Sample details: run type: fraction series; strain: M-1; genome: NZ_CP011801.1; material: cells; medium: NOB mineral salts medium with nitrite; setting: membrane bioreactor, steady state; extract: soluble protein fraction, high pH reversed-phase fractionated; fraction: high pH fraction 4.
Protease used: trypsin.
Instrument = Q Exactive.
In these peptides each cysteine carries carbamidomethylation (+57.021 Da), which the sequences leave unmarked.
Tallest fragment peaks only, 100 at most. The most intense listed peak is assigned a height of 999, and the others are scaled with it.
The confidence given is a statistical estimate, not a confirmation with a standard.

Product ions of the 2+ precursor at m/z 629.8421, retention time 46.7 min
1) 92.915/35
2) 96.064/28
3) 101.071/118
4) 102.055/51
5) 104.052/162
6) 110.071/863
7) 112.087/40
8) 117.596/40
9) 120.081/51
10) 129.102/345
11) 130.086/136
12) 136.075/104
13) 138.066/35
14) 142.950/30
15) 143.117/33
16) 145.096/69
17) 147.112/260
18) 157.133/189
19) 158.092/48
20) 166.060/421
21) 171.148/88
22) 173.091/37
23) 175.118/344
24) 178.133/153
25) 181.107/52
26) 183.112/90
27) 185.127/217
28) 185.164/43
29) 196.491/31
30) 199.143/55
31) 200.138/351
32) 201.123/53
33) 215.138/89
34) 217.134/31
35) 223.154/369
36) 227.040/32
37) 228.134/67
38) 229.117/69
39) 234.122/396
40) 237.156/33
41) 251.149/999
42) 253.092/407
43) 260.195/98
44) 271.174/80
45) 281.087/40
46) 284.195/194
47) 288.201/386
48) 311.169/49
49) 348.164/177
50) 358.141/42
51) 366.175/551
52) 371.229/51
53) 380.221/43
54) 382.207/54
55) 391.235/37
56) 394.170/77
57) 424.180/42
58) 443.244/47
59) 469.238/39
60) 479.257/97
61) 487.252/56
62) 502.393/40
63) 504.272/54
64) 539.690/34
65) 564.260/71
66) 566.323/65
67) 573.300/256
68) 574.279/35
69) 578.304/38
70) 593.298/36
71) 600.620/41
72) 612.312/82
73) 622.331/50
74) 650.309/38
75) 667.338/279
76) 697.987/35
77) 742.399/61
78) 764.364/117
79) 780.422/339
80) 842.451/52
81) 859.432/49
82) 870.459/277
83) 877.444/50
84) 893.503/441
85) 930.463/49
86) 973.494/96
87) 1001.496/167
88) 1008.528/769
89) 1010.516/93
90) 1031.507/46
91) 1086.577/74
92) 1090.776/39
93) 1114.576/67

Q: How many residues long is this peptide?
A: Peptide length = 10 residues.

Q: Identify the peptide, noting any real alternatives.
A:
1. LHDIIYSELR (secure, 99%)

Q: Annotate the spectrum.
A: 102.055 (imm. E); 110.071 (imm. H); 112.087 (imm. R-NH3); 136.075 (imm. Y); 158.092 (y1-NH3+); 175.118 (y1+); 201.123 (DI-CO internal); 223.154 (a2+); 229.117 (DI internal); 251.149 (b2+); 253.092 (HD internal); 271.174 (y2-NH3+); 288.201 (y2+); 348.164 (b3-H2O+); 366.175 (b3+); 479.257 (b4+); 487.252 (y4-NH3+); 504.272 (y4+); 573.300 (y9++); 650.309 (y5-NH3+); 667.338 (y5+); 780.422 (y6+); 893.503 (y7+); 1008.528 (y8+)

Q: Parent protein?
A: Protein HflC (hflC, A0A0K2GHW4), residues 116 to 125.

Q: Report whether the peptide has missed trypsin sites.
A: Missed sites: 0.

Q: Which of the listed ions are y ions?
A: y1, y2, y4, y5, y6, y7, y8 and y9.